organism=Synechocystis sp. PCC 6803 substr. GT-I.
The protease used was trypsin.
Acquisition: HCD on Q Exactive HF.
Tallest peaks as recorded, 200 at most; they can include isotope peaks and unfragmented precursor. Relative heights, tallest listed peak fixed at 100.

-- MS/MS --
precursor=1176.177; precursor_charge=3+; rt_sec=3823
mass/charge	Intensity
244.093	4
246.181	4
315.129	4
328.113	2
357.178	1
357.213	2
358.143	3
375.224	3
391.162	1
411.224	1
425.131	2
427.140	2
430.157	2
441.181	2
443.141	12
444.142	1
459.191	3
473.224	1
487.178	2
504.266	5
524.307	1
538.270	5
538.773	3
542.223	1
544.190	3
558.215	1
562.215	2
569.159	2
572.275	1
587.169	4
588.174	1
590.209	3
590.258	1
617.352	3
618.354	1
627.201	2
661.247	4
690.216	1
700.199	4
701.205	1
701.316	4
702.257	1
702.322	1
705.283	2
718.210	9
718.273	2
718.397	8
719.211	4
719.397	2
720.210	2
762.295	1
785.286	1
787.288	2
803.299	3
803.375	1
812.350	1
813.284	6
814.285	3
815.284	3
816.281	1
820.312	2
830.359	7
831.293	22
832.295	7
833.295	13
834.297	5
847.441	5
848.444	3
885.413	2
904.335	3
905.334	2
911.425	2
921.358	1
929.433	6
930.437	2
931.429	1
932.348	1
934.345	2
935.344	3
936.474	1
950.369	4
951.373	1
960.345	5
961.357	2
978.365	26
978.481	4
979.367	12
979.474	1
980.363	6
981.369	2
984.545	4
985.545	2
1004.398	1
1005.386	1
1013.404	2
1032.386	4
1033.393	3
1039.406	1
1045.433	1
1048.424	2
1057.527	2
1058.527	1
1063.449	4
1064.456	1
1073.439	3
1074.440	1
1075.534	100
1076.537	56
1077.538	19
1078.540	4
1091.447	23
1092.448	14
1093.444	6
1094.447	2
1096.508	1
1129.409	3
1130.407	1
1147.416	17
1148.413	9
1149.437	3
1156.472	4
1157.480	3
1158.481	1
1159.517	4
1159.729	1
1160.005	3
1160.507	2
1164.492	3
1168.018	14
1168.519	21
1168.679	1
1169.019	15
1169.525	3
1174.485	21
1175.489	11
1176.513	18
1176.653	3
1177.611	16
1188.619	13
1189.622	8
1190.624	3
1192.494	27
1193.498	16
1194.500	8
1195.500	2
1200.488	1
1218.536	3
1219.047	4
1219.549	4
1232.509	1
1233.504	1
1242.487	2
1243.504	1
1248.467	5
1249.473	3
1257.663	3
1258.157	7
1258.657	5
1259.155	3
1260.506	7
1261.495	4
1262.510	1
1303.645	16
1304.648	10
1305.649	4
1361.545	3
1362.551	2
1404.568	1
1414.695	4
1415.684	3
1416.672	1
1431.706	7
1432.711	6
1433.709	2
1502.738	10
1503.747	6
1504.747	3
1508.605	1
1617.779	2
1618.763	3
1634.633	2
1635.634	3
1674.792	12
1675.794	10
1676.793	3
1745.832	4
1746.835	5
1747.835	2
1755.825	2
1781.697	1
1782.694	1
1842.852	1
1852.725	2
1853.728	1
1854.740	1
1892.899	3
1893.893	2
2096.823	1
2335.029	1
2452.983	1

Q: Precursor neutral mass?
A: 3525.509 Da; that is (m/z − 1.00728) times 3.

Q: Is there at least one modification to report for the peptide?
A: Yes. Mods: carbamidomethylation on C2, carbamidomethylation on C4 and deamidation on N12.

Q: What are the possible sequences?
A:
* EC[+57.0215]HC[+57.0215]MLFLTPDN[+0.9840]DFAGDAQDIPMETLEEVK 95%

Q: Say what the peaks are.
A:
244.093: QD internal
246.181: y2
315.129: DAQ internal
328.113: PDN[+0.9840] internal
357.178: QDI internal
357.213: y3-H2O
358.143: PME internal
375.224: y3
391.162: DFAG internal
427.140: b3
430.157: DAQD internal
443.141: PDN[+0.9840]D internal
444.142: PDN[+0.9840]D internal iso1
459.191: PMET internal
473.224: ETLE internal
504.266: y4
538.270: y9++
538.773: y9++ iso1
542.223: HC[+57.0215]ML internal
569.159: b4-H2O
572.275: PMETL internal
587.169: b4
588.174: b4 iso1
590.209: PDN[+0.9840]DF internal
617.352: y5
618.354: y5 iso1
661.247: PDN[+0.9840]DFA internal
690.216: a5
700.199: b5-H2O
701.205: b5-H2O iso1
701.316: PMETLE internal
702.322: PMETLE internal iso1
718.210: b5
718.397: y6
719.211: b5 iso1
719.397: y6 iso1
720.210: b5 iso2
803.299: a6
813.284: b6-H2O
814.285: b6-H2O iso1
815.284: b6-H2O iso2
816.281: b6-H2O iso3
831.293: b6
832.295: b6 iso1
847.441: y7
848.444: y7 iso1
950.369: a7
951.373: a7 iso1
960.345: b7-H2O
978.365: b7
978.481: y8
979.367: b7 iso1
980.363: b7 iso2
981.369: b7 iso3
1039.406: b18-H2O++
1057.527: y9-H2O
1058.527: y9-H2O iso1
1063.449: a8
1064.456: a8 iso1
1073.439: b8-H2O
1074.440: b8-H2O iso1
1075.534: y9
1076.537: y9 iso1
1077.538: y9 iso2
1078.540: y9 iso3
1091.447: b8
1092.448: b8 iso1
1093.444: b8 iso2
1094.447: b8 iso3
1168.018: y21++
1168.519: y21++ iso1
1169.019: y21++ iso2
1169.525: y21++ iso3
1174.485: b9-H2O
1175.489: b9-H2O iso1
1188.619: y10
1189.622: y10 iso1
1190.624: y10 iso2
1192.494: b9
1193.498: b9 iso1
1194.500: b9 iso2
1195.500: b9 iso3
1218.536: y22++
1219.047: y22++ iso1
1219.549: y22++ iso2
1303.645: y11
1304.648: y11 iso1
1305.649: y11 iso2
1404.568: b11
1431.706: y12
1432.711: y12 iso1
1433.709: y12 iso2
1502.738: y13
1503.747: y13 iso1
1504.747: y13 iso2
1617.779: y14
1634.633: b13
1635.634: b13 iso1
1674.792: y15
1675.794: y15 iso1
1676.793: y15 iso2
1745.832: y16
1746.835: y16 iso1
1747.835: y16 iso2
1781.697: b14
1782.694: b14 iso1
1852.725: b15
1853.728: b15 iso1
1854.740: b15 iso2
1892.899: y17
1893.893: y17 iso1
2335.029: y21

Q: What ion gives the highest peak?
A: m/z 1075.534 is identified as y9, representing the last 9 residues (PMETLEEVK), charge 1+.

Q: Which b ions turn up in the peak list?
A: b3, b4, b5, b6, b7, b8, b9, b11, b13, b14 and b15.

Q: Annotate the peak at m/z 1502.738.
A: m/z 1502.738, ion y13, the last 13 residues (AQDIPMETLEEVK), charge 1+.

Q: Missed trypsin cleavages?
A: The peptide contains none.